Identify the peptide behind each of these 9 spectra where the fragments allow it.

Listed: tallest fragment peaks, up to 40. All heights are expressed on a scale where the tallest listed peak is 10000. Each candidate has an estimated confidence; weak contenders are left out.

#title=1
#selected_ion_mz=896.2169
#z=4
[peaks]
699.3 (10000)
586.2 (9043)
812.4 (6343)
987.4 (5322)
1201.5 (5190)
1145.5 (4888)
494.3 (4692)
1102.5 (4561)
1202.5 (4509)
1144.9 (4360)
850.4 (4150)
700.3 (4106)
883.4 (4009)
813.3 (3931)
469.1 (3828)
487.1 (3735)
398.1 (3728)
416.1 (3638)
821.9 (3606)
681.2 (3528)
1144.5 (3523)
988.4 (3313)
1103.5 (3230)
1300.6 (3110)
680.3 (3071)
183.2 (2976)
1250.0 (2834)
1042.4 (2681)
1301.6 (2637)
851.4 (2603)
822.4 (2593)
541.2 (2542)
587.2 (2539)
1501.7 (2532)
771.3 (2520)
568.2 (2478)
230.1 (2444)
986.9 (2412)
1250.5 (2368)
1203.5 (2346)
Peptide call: N[Deamidated]GGADAVLIASNPLSTQDDVAASLVVDHGISVYAIK
Confidence in the match: high, 98%
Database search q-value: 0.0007; Taxon: Trichodesmium erythraeum
Annotation: 230.1 = b3; 398.1 = b5-H2O; 416.1 = b5; 469.1 = b6-H2O; 487.1 = b6; 494.3 = y4; 568.2 = b7-H2O; 586.2 = b7; 587.2 = b7 isotope; 680.3 = y6; 681.2 = b8-H2O; 699.3 = b8; 700.3 = b8 isotope; 812.4 = b9; 813.3 = b9 isotope; 821.9 = y16 2+; 850.4 = y8; 851.4 = y8 isotope; 883.4 = b10; 986.9 = y19 2+; 987.4 = y9; 988.4 = y9 isotope; 1102.5 = y10; 1103.5 = y10 isotope; 1144.9 = y22 2+; 1201.5 = y11; 1202.5 = y11 isotope; 1250.0 = y24 2+; 1300.6 = y12; 1301.6 = y12 isotope

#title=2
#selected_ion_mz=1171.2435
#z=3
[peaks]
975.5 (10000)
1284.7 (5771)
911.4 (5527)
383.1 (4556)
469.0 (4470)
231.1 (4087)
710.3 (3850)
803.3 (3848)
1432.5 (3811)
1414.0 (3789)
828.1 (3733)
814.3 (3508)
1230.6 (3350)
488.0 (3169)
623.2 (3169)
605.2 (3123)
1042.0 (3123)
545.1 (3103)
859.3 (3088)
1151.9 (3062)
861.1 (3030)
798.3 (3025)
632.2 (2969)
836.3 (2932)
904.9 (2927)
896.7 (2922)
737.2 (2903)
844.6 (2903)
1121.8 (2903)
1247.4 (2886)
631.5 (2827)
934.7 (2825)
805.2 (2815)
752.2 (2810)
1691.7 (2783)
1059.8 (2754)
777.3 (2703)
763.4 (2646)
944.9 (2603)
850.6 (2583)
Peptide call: none found

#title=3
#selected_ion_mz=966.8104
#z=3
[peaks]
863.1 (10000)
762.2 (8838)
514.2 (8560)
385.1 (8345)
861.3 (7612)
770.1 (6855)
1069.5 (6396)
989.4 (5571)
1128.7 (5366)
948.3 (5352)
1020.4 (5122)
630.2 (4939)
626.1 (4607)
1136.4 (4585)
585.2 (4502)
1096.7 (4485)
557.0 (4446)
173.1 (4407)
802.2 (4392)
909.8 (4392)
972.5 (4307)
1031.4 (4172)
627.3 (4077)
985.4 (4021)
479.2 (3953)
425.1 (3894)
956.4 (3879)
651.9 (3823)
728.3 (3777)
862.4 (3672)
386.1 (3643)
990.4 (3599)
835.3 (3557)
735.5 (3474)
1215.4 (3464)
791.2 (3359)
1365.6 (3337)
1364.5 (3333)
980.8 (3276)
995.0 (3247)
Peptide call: SLEEFKDVTENQINN[Deamidated]FQSFLEPLR
Confidence in the match: very low, 30%
Runners-up: SLEEFKDVTENQIN[Deamidated]NFQSFLEPLR, very low, 30%; SLEEFKDVTEN[Deamidated]QINNFQSFLEPLR, very low, 20%; SLEEFKDVTENQ[Deamidated]INNFQSFLEPLR, very low, 5%; another sequence or form, very low, 15%
The doubt is over which residue is modified.
Taxon: Trichodesmium erythraeum
Annotation for the leading candidate: 173.1 = a2; 385.1 = y3; 425.1 = b7 2+; 514.2 = y4; 627.3 = y5; 861.3 = y7 or y14 2+; 948.3 = b8; 989.4 = y8; 990.4 = y8 isotope; 1031.4 = b9-H2O; 1136.4 = b19 2+ or y9; 1365.6 = y11

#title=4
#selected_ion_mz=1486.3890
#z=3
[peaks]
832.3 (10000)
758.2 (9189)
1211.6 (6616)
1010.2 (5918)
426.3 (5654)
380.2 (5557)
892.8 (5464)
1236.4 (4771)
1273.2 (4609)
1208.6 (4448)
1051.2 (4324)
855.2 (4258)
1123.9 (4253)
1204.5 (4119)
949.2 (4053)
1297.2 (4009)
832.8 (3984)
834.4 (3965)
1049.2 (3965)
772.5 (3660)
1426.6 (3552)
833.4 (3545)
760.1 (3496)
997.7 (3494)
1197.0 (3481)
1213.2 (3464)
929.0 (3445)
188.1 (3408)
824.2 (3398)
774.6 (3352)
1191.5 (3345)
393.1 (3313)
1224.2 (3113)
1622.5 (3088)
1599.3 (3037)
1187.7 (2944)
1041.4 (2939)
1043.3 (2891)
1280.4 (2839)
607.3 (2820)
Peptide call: NQVTEGEYPVQQATYNDANGEYSLMLLNTPPGKPPIYNTK at M+2
Confidence in the match: low, 55%
Runners-up: another sequence or form, low, 45%
Annotation: 758.2 = b7; 832.3 = y7; 1211.6 = y11; 1224.2 = y22 2+; 1236.4 = b22 2+; 1280.4 = b23 2+; 1426.6 = y13; 1622.5 = b29 2+

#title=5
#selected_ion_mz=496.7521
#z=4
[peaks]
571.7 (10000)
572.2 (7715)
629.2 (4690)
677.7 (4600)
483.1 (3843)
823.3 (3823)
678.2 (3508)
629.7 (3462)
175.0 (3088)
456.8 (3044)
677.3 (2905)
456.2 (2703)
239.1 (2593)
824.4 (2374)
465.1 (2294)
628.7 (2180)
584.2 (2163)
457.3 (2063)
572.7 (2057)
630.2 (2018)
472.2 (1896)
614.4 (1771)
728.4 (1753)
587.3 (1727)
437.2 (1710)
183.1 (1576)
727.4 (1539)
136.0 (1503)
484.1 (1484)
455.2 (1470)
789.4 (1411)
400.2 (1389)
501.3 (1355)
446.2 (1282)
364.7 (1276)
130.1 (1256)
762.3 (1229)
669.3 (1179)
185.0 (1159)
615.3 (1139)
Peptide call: HTPFFPN[Deamidated]YRPQFYIR
Confidence in the match: fairly high, 90%
Runners-up: HTPFFPNYRPQ[Deamidated]FYIR, very low, 5%
The doubt is over which residue is modified.
Taxon: Trichodesmium erythraeum
Annotation for the leading candidate: 136.0 = imm. Y; 175.0 = y1; 239.1 = b2; 455.2 = a4; 465.1 = b4-H2O; 483.1 = b4; 484.1 = b4 isotope; 501.3 = y11 3+; 571.7 = y8 2+; 629.2 = y9 2+; 677.7 = y10 2+; 727.4 = b6; 823.3 = y6; 824.4 = y6 isotope

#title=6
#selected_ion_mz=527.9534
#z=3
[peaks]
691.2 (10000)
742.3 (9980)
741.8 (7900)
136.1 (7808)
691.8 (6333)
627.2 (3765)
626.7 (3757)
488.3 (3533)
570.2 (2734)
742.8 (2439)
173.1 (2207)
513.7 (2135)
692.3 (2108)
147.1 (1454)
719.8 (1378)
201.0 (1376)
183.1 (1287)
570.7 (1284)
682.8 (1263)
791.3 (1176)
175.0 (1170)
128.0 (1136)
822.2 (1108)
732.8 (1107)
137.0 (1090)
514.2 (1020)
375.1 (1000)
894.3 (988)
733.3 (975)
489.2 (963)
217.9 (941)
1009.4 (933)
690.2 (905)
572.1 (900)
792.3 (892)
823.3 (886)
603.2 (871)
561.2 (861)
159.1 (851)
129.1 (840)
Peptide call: no peptide assigned

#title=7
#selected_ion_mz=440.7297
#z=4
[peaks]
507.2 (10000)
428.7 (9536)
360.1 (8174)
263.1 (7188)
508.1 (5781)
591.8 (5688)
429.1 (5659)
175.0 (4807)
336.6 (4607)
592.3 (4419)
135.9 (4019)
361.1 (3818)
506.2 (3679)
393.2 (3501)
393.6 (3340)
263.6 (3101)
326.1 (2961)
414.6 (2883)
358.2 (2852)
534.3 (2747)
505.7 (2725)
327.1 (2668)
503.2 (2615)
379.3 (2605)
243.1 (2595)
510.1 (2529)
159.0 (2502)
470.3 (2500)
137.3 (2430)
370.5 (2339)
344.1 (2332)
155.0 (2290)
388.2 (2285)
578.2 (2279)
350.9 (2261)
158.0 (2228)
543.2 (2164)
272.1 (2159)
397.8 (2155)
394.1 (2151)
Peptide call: RRPDFIAPGGN[Deamidated]AFGQR
Confidence in the match: fairly high, 85%
Runners-up: another sequence or form, very low, 15%
Taxon: Trichodesmium erythraeum
Annotation: 158.0 = y1-NH3; 175.0 = y1; 263.1 = b4 2+; 336.6 = b5 2+; 360.1 = y3; 393.2 = b6 2+ or b3-NH3; 428.7 = b7 2+; 506.2 = b9 2+; 507.2 = y4; 534.3 = b10 2+; 578.2 = y5; 591.8 = b11 2+

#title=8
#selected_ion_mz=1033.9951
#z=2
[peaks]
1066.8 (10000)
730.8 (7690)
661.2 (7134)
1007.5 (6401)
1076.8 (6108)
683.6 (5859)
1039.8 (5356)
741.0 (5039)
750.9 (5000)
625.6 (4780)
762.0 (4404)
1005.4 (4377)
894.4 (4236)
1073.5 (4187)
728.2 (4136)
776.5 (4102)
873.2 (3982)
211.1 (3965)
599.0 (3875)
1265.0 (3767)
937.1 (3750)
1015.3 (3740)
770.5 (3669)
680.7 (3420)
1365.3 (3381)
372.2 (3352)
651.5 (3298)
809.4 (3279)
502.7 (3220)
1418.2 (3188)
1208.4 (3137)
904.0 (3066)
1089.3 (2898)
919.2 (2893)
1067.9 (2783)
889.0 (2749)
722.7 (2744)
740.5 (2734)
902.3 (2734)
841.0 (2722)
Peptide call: no confident match

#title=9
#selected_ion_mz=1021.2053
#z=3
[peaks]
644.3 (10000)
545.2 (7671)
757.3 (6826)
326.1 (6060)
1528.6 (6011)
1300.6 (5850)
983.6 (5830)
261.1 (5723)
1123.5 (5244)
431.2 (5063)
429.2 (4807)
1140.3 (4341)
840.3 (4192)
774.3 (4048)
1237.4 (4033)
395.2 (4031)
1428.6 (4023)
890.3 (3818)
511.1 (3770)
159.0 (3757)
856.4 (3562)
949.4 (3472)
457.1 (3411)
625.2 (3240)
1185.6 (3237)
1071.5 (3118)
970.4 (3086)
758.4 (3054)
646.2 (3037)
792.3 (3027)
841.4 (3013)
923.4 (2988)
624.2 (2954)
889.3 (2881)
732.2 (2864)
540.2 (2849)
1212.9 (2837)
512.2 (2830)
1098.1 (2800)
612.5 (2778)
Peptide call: SKPVEMPAPEGINIAVENNTNVIVNGINK
Confidence in the match: fairly high, 90%
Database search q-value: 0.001; Taxon: Trichodesmium erythraeum
Annotation: 261.1 = y2; 395.2 = b4-NH3; 431.2 = y4; 545.2 = y5; 644.3 = y6; 732.2 = b14 2+; 757.3 = y7; 758.4 = y7 isotope; 840.3 = b8; 856.4 = y8; 970.4 = y9; 1071.5 = y10; 1123.5 = b11; 1185.6 = y11; 1428.6 = y13

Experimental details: The biological material was derived from Trichodesmium erythraeum IMS101. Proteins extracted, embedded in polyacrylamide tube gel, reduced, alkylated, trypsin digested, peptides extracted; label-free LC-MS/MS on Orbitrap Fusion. The sample: strain: IMS101. Cleavage enzyme: trypsin. Which instrument? Orbitrap Fusion. The fragment scans are low resolution (about ±0.5 m/z).